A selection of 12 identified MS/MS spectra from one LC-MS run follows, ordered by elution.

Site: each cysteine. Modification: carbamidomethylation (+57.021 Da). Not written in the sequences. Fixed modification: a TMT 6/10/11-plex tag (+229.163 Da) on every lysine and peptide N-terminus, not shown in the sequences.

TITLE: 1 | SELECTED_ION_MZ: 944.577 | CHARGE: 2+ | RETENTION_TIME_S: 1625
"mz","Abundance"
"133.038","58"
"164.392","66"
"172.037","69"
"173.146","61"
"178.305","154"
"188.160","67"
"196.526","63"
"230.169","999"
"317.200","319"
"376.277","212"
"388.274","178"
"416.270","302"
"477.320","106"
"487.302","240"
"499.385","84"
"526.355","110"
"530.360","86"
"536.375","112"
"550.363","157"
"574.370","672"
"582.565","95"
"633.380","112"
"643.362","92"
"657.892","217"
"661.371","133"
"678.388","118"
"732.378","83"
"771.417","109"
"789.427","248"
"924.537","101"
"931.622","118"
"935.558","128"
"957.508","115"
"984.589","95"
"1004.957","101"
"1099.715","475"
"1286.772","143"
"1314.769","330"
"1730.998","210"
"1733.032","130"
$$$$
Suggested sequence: SVASSQPAKPTK
Posterior probability: 99%
Elemental formula: C75[13C]12H149N18[15N]3O24
Calculated monoisotopic mass: 1887.1398 Da
Explained intensity: 74%
Observed mass: 1887.139 Da
Residues the ladder does not order: P7-A8
Peak annotations: cleaved tag at 230.17; b1 at 317.20; y1 at 376.28; a2 at 388.27; b2 at 416.27; y2 at 477.32; b3 at 487.30; int PAK at 526.36; y6^2+ at 550.36; y3 at 574.37; b5-H2O at 643.36; b9^2+ at 657.89; b5 at 661.37; b6-H2O at 771.42; b6 at 789.43; y4 at 931.62; parent-H2O^2+ at 935.56; b8 at 957.51; y6 at 1099.72; a9 at 1286.77; b9 at 1314.77

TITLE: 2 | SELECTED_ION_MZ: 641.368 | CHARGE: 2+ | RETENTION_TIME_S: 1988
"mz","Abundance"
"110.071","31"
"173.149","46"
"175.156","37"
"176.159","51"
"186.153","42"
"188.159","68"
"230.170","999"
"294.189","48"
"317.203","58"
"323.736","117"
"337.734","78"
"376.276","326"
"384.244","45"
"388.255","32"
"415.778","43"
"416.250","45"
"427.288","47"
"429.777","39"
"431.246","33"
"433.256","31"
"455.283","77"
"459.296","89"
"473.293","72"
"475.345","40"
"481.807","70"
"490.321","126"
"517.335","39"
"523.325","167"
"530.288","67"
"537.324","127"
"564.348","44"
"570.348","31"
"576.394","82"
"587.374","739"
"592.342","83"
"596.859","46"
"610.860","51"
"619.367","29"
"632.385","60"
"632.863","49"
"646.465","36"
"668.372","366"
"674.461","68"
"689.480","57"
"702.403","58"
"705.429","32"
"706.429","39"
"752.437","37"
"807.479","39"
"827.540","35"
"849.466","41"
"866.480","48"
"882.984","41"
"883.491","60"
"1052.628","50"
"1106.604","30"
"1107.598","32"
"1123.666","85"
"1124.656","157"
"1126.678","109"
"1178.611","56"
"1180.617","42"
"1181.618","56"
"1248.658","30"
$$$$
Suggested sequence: WNSSTTK
Posterior probability: 90%
Elemental formula: C51[13C]8H94N12[15N]2O17
Calculated monoisotopic mass: 1280.7130 Da
Explained intensity: 26%
Observed mass: 1280.721 Da
Residues the ladder does not order: S3-T6
Peak annotations: cleaved tag at 230.17; y1 at 376.28; a1 at 388.26; b1 at 416.25; b2 at 530.29; y5 at 752.44; y6 at 866.48

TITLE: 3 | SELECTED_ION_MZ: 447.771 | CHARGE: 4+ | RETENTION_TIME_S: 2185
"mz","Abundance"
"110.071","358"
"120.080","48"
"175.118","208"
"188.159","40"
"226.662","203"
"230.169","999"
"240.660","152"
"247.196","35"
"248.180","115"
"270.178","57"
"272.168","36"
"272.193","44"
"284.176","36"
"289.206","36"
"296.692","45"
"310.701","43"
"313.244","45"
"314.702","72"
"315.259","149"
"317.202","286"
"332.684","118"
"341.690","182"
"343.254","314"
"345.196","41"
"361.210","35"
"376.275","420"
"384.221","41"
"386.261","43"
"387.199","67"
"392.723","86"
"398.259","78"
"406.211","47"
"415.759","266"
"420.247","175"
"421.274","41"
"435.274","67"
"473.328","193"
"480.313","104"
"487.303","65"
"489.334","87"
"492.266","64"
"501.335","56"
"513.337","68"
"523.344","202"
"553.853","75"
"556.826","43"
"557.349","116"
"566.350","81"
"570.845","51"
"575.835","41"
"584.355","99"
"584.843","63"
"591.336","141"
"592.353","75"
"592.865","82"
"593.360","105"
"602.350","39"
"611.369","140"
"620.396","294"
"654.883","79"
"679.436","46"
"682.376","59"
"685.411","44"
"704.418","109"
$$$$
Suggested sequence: IHSDEKPFK
Posterior probability: 99%
Elemental formula: C74[13C]12H137N16[15N]3O21
Calculated monoisotopic mass: 1787.0550 Da
Explained intensity: 52%
Observed mass: 1787.055 Da
Residues the ladder does not order: none
Peak annotations: imm. H at 110.07; imm. F at 120.08; cleaved tag at 230.17; b2^2+ at 240.66; b3^2+ at 284.18; y3^2+ at 310.70; a1 at 315.26; b4-H2O^2+ at 332.68; b4^2+ at 341.69; b1 at 343.25; y1 at 376.28; b5^2+ at 406.21; b2 at 480.31; y4^2+ at 489.33; y2 at 523.34; y5^2+ at 553.85; b6-H2O^2+ at 575.84; b6^2+ at 584.84; y6^2+ at 611.37; y3 at 620.40; y7^2+ at 654.88; b4 at 682.38

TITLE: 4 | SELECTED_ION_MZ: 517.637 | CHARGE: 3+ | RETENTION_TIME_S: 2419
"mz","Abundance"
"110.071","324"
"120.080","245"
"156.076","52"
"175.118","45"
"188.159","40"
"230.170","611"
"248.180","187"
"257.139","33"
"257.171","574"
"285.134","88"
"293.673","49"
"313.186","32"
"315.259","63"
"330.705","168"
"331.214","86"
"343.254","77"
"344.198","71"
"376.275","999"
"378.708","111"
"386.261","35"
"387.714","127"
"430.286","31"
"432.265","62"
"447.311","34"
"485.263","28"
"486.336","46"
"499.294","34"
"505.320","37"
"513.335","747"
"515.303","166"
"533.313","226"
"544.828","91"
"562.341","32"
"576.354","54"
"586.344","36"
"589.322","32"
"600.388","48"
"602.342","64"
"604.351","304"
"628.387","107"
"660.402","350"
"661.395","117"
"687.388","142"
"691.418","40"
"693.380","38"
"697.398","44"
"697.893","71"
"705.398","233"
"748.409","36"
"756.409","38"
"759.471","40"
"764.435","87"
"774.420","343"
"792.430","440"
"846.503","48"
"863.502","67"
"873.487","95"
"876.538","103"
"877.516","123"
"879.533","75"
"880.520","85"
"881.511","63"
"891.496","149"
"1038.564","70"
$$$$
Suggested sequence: TTTATSVFHK
Posterior probability: 99%
Elemental formula: C64[13C]8H117N15[15N]2O20
Calculated monoisotopic mass: 1549.8870 Da
Explained intensity: 75%
Observed mass: 1549.889 Da
Residues the ladder does not order: none
Peak annotations: imm. H at 110.07; imm. F at 120.08; cleaved tag at 230.17; int FH-CO at 257.14; y2^2+ at 257.17; int FH at 285.13; y3^2+ at 330.71; b1 at 331.21; y1 at 376.28; b2 at 432.27; a3 at 505.32; y2 at 513.34; b3-H2O at 515.30; b3 at 533.31; a4 at 576.35; b4-H2O at 586.34; b4 at 604.35; y3 at 660.40; b5-H2O at 687.39; b5 at 705.40; y4 at 759.47; a6 at 764.44; b6-H2O at 774.42; b6 at 792.43; y5 at 846.50; a7 at 863.50; b7-H2O at 873.49; b7 at 891.50; b8 at 1038.56

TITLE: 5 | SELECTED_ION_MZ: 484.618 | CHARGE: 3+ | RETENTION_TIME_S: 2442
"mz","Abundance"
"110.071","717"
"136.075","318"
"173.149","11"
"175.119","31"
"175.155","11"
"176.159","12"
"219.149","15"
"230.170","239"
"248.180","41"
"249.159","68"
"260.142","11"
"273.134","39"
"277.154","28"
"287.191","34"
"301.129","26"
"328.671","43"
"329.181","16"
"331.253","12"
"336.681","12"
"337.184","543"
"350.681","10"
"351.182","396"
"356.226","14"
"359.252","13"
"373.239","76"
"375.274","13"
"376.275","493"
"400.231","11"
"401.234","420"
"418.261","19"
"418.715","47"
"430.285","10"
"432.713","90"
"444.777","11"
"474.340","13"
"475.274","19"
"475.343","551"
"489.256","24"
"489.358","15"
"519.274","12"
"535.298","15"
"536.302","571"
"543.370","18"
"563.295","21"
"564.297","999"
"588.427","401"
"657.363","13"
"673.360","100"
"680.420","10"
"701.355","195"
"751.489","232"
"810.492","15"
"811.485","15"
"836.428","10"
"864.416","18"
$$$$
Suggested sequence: GNYHYLVK
Posterior probability: 99%
Elemental formula: C63[13C]8H108N14[15N]2O16
Calculated monoisotopic mass: 1450.8338 Da
Explained intensity: 85%
Observed mass: 1450.832 Da
Residues the ladder does not order: none
Peak annotations: imm. H at 110.07; imm. Y at 136.08; cleaved tag at 230.17; int YL-CO at 249.16; int YH-CO at 273.13; int YL at 277.15; b1 at 287.19; int YH at 301.13; b4^2+ at 351.18; y1-NH3 at 359.25; a2 at 373.24; y1 at 376.28; b2 at 401.23; b5^2+ at 432.71; y5^2+ at 444.78; y2 at 475.34; b6^2+ at 489.26; a3 at 536.30; b3 at 564.30; y3 at 588.43; a4 at 673.36; b4 at 701.36; y4 at 751.49; a5 at 836.43; b5 at 864.42

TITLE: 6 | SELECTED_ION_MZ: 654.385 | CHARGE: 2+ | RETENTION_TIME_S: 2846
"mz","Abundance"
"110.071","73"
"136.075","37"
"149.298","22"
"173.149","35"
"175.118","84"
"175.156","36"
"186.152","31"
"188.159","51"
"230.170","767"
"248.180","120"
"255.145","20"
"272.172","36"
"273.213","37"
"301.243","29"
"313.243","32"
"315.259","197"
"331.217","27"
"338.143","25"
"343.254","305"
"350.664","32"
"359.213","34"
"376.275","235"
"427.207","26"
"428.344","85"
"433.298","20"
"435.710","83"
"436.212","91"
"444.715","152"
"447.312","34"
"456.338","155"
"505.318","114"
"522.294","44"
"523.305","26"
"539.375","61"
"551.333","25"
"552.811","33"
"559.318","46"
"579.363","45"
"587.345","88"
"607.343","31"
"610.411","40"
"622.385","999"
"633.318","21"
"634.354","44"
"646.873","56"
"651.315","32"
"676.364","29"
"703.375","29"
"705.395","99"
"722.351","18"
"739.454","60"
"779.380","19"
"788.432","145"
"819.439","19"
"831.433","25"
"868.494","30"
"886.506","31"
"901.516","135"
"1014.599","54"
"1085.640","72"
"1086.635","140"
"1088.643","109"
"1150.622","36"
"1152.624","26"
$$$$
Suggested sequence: LIM[Oxidation]AEEK
Posterior probability: 95%
Elemental formula: C52[13C]8H104N10[15N]2O17S
Calculated monoisotopic mass: 1306.7572 Da
Explained intensity: 61%
Observed mass: 1306.755 Da
Residues the ladder does not order: none
Peak annotations: cleaved tag at 230.17; a1 at 315.26; b1 at 343.25; y1 at 376.28; a2 at 428.34; b2 at 456.34; y2 at 505.32; b3-CH4SO at 539.38; b4-CH4SO at 610.41; parent-CH4SO^2+ at 622.39; y3 at 634.35; y4 at 705.40; b5-CH4SO at 739.45; y5-CH4SO at 788.43; b6-CH4SO at 868.49; y6-CH4SO at 901.52

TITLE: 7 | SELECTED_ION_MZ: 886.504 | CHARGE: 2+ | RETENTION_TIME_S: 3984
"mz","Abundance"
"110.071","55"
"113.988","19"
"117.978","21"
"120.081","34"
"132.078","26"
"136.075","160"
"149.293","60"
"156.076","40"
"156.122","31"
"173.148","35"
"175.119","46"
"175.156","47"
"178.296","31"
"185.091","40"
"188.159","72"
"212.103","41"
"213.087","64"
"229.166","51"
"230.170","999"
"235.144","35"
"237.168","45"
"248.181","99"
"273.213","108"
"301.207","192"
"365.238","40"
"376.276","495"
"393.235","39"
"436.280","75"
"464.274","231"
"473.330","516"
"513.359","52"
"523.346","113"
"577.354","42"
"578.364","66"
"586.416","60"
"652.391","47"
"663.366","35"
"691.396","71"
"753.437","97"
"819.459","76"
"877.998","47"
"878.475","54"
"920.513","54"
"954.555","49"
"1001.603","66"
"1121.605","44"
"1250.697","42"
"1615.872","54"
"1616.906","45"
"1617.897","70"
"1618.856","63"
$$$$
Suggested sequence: AYLNQTVTEFK
Posterior probability: 99%
Elemental formula: C76[13C]8H132N16[15N]2O23
Calculated monoisotopic mass: 1770.9922 Da
Explained intensity: 57%
Observed mass: 1770.993 Da
Residues the ladder does not order: none
Peak annotations: imm. F at 120.08; imm. Y at 136.08; cleaved tag at 230.17; a1 at 273.21; b1 at 301.21; y1 at 376.28; a2 at 436.28; b2 at 464.27; y2 at 523.35; b3 at 577.35; y3 at 652.39; b4 at 691.40; y4 at 753.44; b5 at 819.46; parent-NH3^2+ at 878.00; b6 at 920.51

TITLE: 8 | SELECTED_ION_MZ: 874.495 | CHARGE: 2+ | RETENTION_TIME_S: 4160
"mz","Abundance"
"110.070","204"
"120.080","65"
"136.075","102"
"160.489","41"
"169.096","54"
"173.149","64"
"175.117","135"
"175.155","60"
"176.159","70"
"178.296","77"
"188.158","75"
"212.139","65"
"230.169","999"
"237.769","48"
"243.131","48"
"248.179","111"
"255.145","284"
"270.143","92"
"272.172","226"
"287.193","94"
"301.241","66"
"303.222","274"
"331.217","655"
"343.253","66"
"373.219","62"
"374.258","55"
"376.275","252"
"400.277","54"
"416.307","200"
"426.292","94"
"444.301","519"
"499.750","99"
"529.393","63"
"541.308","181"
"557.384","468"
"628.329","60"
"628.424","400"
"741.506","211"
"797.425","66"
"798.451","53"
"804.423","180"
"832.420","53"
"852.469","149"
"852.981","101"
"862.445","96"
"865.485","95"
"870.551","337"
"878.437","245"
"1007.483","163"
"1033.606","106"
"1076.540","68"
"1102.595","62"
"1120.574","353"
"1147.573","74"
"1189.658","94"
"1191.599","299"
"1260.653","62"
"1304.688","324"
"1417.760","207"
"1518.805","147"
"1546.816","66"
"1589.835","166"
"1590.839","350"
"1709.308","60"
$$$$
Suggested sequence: TILALEYSSPATPR
Posterior probability: 99%
Elemental formula: C76[13C]4H131N18[15N]O24
Calculated monoisotopic mass: 1746.9719 Da
Explained intensity: 68%
Observed mass: 1746.975 Da
Residues the ladder does not order: P10-A11
Peak annotations: imm. Y at 136.08; int PA at 169.10; y1 at 175.12; cleaved tag at 230.17; y2-NH3 at 255.15; int PAT at 270.14; y2 at 272.17; a1 at 303.22; b1 at 331.22; y3 at 373.22; a2 at 416.31; b2-H2O at 426.29; b2 at 444.30; a3 at 529.39; y5 at 541.31; b3 at 557.38; b4 at 628.42; b5 at 741.51; parent-H2O^2+ at 865.49; b6 at 870.55; y8 at 878.44; y9 at 1007.48; b7 at 1033.61; y10 at 1120.57; b9-H2O at 1189.66; y11 at 1191.60; y12 at 1304.69; y13 at 1417.76

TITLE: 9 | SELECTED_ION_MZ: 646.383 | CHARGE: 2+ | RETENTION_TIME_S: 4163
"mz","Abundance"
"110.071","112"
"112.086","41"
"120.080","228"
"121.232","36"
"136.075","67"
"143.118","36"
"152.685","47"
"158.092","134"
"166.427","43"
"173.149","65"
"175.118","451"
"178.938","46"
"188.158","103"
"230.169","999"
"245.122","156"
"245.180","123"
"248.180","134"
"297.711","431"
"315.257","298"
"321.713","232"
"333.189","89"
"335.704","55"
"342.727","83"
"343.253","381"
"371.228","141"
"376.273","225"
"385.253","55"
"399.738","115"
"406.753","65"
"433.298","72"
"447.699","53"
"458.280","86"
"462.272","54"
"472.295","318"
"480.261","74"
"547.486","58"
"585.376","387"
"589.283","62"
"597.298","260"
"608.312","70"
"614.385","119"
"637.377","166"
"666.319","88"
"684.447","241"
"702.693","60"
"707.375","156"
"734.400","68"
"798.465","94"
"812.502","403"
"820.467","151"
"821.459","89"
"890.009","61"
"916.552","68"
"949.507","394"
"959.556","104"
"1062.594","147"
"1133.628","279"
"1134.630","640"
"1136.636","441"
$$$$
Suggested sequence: IEIVQFASR
Posterior probability: 99%
Elemental formula: C56[13C]4H99N14[15N]O16
Calculated monoisotopic mass: 1290.7499 Da
Explained intensity: 50%
Observed mass: 1290.751 Da
Residues the ladder does not order: A7-S8
Peak annotations: imm. R-NH3 at 112.09; imm. F at 120.08; y1-NH3 at 158.09; y1 at 175.12; cleaved tag at 230.17; y2-NH3 at 245.12; a1 at 315.26; y3 at 333.19; b1 at 343.25; b2 at 472.30; y4 at 480.26; b3 at 585.38; y5 at 608.31; parent-H2O^2+ at 637.38; b4 at 684.45; y6 at 707.38; b5 at 812.50; y7 at 820.47; y8 at 949.51

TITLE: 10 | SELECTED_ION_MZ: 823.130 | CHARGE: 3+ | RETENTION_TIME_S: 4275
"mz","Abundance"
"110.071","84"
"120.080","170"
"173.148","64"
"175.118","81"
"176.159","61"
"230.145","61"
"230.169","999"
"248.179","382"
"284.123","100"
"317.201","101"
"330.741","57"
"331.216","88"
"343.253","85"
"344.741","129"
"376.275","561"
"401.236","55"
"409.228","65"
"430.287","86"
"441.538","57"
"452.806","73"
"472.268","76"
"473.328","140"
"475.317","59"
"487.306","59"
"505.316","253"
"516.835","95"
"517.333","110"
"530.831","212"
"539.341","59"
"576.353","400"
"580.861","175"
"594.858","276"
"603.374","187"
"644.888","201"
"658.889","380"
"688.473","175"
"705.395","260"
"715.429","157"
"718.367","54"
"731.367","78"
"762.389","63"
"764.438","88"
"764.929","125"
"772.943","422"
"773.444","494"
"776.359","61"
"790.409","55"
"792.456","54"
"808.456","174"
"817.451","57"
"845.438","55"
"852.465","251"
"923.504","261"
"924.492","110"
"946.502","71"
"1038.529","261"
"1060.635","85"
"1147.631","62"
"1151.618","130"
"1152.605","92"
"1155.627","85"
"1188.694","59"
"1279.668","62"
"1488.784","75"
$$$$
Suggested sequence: TKPFQQQLDAFEAEK
Posterior probability: 99%
Elemental formula: C104[13C]12H182N23[15N]3O32
Calculated monoisotopic mass: 2466.3727 Da
Explained intensity: 63%
Observed mass: 2466.368 Da
Residues the ladder does not order: P3-Q5
Peak annotations: imm. F at 120.08; cleaved tag at 230.17; b1 at 331.22; b2^2+ at 344.74; y1 at 376.28; y2-H2O at 487.31; y2 at 505.32; b5^2+ at 530.83; y3 at 576.35; b6^2+ at 594.86; b7^2+ at 658.89; b2 at 688.47; y4 at 705.40; b8^2+ at 715.43; b9-NH3^2+ at 764.44; b9^2+ at 772.94; b9^2+ 13C at 773.44; b10^2+ at 808.46; parent-NH3^3+ at 817.45; y5 at 852.47; y6 at 923.50; y7 at 1038.53; y8 at 1151.62; y9 at 1279.67

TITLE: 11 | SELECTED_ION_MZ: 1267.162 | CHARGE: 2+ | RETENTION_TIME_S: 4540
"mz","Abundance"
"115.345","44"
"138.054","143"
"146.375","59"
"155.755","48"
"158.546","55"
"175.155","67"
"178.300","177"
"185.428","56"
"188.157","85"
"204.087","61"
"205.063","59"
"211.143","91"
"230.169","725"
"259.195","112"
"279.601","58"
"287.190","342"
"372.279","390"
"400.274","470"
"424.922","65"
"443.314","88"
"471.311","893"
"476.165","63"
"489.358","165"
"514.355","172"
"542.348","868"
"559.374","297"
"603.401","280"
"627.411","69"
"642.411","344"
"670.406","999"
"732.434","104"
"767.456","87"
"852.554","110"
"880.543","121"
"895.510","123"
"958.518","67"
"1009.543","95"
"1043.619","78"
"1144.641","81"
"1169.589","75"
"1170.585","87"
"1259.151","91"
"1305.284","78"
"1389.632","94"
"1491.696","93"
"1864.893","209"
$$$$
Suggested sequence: GIAAQPLYTGYCNYENKI
Posterior probability: 99%
Elemental formula: C109[13C]8H179N25[15N]2O33S
Calculated monoisotopic mass: 2532.3088 Da
Explained intensity: 72%
Observed mass: 2532.309 Da
Residues the ladder does not order: Y8-T9, G10-C12, Y14-E15, K17-I18
Peak annotations: int PL at 211.14; cleaved tag at 230.17; a1 at 259.20; b1 at 287.19; a2 at 372.28; b2 at 400.27; a3 at 443.31; b3 at 471.31; y2 at 489.36; a4 at 514.36; b4 at 542.35; y3 at 603.40; a5 at 642.41; b5 at 670.41; b6 at 767.46; b7 at 880.54; y5 at 895.51; y6 at 1009.54; b9 at 1144.64

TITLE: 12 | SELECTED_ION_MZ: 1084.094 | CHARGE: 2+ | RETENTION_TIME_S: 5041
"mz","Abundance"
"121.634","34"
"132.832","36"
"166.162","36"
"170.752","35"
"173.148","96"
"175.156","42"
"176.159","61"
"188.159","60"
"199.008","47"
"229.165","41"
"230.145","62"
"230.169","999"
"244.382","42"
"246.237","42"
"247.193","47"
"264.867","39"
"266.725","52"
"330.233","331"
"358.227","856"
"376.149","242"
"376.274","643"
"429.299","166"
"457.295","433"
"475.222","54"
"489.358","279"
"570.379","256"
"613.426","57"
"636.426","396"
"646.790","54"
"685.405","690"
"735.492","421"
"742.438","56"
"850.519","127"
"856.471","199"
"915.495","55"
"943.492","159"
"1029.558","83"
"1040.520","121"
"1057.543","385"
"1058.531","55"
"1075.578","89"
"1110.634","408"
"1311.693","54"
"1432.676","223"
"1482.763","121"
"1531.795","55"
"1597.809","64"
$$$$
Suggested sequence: QVLDGNSNPYDVFLK
Posterior probability: 99%
Elemental formula: C93[13C]8H157N21[15N]2O29
Calculated monoisotopic mass: 2166.1727 Da
Explained intensity: 85%
Observed mass: 2166.173 Da
Residues the ladder does not order: G5-N6, P9-Y10
Peak annotations: cleaved tag at 230.17; a1 at 330.23; b1 at 358.23; int PYD at 376.15; y1 at 376.27; a2 at 429.30; b2 at 457.30; y2 at 489.36; b3 at 570.38; y3 at 636.43; b4 at 685.41; y4 at 735.49; y5 at 850.52; b6 at 856.47; b7 at 943.49; b8-NH3 at 1040.52; b8 at 1057.54; parent-NH3^2+ at 1075.58; y7 at 1110.63; b11 at 1432.68; y11 at 1482.76; y12 at 1597.81

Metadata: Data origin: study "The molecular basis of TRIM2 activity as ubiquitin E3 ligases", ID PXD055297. The study's record names Homo sapiens and Mus musculus. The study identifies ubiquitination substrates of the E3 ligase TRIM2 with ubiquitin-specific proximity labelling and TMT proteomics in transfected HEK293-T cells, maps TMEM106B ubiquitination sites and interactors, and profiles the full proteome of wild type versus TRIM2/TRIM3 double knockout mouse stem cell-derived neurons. Lysis, reduction/alkylation, SP3 trypsin digestion, TMT isobaric labelling, pooling, offline high pH reversed-phase fractionation; nanoLC C18 with DDA on Orbitrap Fusion Lumos, positive mode. The sample: method: TMT isobaric labelling, high pH reversed-phase fractionation, nanoLC-MS/MS DDA; fraction: fraction 3. The protease here was trypsin. Tandem mass spectra were obtained by HCD.